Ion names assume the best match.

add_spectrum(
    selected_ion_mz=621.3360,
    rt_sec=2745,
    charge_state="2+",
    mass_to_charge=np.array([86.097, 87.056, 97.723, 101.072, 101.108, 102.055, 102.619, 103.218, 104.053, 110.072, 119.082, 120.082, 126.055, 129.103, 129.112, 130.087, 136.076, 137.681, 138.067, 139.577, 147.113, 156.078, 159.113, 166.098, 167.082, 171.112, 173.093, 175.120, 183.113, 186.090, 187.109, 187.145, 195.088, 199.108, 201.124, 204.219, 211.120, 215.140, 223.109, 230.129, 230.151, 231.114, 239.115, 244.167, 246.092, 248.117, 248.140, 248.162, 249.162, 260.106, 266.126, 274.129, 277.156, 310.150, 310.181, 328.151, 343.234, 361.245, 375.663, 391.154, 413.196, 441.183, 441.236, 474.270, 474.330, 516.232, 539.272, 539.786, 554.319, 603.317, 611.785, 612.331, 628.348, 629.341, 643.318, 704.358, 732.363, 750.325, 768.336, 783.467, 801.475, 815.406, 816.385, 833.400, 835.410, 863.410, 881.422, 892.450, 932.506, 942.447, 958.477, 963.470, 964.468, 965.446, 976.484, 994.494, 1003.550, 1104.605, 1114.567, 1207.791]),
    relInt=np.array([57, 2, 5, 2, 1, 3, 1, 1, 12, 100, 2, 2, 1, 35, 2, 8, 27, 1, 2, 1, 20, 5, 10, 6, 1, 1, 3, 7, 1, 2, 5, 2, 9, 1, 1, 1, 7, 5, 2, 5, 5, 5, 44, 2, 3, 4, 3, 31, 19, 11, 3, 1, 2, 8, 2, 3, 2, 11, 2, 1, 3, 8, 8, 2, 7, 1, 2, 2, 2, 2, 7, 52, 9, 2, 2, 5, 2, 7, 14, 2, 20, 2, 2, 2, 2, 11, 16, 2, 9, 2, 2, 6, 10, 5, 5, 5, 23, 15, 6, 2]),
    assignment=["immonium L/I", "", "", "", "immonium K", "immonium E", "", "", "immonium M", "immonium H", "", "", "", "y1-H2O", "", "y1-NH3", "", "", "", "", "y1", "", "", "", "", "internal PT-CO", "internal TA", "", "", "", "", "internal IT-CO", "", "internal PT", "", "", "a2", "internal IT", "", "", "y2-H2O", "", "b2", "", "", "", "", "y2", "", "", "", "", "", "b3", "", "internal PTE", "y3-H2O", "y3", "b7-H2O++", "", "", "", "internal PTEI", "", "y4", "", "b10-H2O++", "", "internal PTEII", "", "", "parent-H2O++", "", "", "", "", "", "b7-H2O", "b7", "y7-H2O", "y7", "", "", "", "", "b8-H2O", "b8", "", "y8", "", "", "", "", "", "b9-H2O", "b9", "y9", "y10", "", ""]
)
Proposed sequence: HTAMPTEIITK (confidence 0.99)
Modifications: none; Molecular formula: C54H92N14O17S; Calculated mass: 1240.6486 Da; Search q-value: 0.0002; Taxon: Nematostella vectensis; Precursor neutral mass: 1240.657 Da; Stretches of unproven order: P5-E7

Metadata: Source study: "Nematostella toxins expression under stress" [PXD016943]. Organism: Nematostella vectensis. The sample: material: whole polyps (3 females pooled); strain: North Carolina population; treatment: control (20 °C, normal conditions). Digestion protease: trypsin. Acquisition: HCD on Q Exactive.